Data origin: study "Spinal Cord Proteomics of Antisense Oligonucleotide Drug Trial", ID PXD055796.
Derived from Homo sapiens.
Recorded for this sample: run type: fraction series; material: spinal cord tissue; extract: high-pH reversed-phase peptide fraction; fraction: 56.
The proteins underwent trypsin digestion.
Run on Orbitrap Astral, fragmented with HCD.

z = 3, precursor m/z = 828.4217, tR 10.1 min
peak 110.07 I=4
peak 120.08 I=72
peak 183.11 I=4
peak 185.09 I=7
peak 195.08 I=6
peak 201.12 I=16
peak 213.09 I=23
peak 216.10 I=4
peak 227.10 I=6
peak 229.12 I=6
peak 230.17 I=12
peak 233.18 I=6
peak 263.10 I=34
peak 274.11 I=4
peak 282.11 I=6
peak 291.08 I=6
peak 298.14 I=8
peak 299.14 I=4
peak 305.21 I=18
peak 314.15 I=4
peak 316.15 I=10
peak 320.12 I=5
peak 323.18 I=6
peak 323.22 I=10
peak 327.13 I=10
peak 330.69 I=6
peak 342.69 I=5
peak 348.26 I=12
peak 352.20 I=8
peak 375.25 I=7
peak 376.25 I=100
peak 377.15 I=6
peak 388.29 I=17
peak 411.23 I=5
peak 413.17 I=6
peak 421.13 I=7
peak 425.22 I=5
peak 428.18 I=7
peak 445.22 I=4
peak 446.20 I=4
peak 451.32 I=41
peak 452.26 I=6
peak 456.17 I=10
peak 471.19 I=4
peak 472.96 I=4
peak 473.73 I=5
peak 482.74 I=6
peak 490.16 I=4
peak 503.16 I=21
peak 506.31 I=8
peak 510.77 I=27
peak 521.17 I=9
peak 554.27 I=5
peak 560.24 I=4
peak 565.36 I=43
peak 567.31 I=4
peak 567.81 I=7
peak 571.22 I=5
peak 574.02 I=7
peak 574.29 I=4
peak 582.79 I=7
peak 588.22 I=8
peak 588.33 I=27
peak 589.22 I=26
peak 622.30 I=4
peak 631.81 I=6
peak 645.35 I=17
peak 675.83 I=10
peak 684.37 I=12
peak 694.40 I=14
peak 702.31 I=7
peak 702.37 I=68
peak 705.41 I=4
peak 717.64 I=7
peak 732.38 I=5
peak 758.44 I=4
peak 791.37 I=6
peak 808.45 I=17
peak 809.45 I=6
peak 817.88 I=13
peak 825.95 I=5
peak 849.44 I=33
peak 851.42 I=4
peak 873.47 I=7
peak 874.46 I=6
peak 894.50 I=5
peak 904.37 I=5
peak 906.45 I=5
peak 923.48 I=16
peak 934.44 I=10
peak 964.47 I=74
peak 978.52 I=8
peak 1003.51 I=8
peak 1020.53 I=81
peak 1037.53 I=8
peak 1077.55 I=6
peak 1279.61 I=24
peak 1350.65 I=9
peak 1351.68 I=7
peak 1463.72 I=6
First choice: [TMTpro]-APDGGFDLSDALPDNENK[TMTpro]
P(correct): 0.99
Mods: a TMTpro tag on the N-terminus and a TMTpro tag on K18
Formula: C95[13C]14H169N23[15N]4O38
Mass error: -1.6 ppm
Matched intensity: 69%
Cleavages seen: 15 of 17
From protein: CD99 antigen (CD99, P14209)
Measured neutral mass: 2482.243 Da
Peptide ends: one end was not made by the enzyme
Ion assignments: 120.08 immonium F; 183.11 internal LS-H2O; 185.09 internal PD-CO; 201.12 internal LS; 213.09 internal PD; 229.12 internal DL; 263.10 internal FD; 298.14 internal DLS-H2O; 305.21 whole tag; 316.15 internal DLS; 320.12 internal GFD; 327.13 internal PDN; 348.26 a1; 376.25 b1; 377.15 internal DGGF; 451.32 y1; 456.17 internal PDNE; 510.77 y6 2+; 565.36 y2; 567.31 y7 2+; 588.33 b3; 589.22 internal PDGGFD; 645.35 b4; 684.37 b5-H2O; 694.40 y3; 702.37 b5; 808.45 y4; 849.44 b6; 906.45 y5-NH3; 923.48 y5; 964.47 b7; 1003.51 y6-NH3; 1020.53 y6; 1077.55 b8; 1279.61 b10; 1350.65 b11; 1463.72 b12